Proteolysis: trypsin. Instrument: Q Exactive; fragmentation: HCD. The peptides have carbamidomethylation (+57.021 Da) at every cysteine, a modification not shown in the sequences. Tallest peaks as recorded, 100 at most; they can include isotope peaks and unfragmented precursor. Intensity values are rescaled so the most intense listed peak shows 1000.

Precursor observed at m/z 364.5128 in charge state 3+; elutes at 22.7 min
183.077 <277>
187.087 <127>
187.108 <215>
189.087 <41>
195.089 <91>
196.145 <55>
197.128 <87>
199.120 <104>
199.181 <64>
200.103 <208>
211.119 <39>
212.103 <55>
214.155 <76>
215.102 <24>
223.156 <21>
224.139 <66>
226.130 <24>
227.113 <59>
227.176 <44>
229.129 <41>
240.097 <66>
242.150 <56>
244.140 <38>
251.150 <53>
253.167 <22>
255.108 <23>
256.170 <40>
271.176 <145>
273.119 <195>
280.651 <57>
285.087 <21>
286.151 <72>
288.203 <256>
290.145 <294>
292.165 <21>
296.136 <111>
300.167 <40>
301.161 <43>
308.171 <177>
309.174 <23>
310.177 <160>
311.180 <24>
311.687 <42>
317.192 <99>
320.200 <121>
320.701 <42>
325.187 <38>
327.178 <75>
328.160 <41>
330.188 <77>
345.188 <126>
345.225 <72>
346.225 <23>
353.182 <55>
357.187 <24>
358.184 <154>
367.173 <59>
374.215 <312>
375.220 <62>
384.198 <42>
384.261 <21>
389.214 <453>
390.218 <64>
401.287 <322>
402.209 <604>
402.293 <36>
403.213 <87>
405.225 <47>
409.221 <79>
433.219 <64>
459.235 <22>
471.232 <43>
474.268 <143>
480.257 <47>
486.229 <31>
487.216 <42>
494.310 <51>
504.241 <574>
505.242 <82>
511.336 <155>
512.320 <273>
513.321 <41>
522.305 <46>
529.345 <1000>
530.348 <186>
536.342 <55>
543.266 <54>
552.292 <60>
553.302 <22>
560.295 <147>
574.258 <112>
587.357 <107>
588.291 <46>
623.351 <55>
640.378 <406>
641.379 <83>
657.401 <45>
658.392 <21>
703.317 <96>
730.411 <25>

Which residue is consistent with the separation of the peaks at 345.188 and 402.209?
It works out to 57.021, which fits glycine (G) (residue mass 57.021).

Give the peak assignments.
- 290.145: y(2)
- 389.214: y(3)
- 504.241: y(4)
- 244.140: b(2)
- 345.188: b(3)
- 402.209: b(4)
- 588.291: b(5)
- 703.317: b(6)
- 273.119: y(2)-17
- 486.229: y(4)-18
- 487.216: y(4)-17
- 226.130: b(2)-18
- 227.113: b(2)-17
- 327.178: b(3)-18
- 328.160: b(3)-17
- 384.198: b(4)-18
- 317.192: a(3)
- 374.215: a(4)
- 560.295: a(5)
- 375.220: a(4) isotope
- 390.218: y(3) isotope
- 403.213: b(4) isotope
- 505.242: y(4) isotope

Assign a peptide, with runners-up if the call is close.
RSTGWDVDR - 0.99

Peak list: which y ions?
y2, y3 and y4.

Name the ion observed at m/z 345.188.
The ion observed at m/z 345.188 is b(3). It represents the first 3 residues (RST), charge 1+.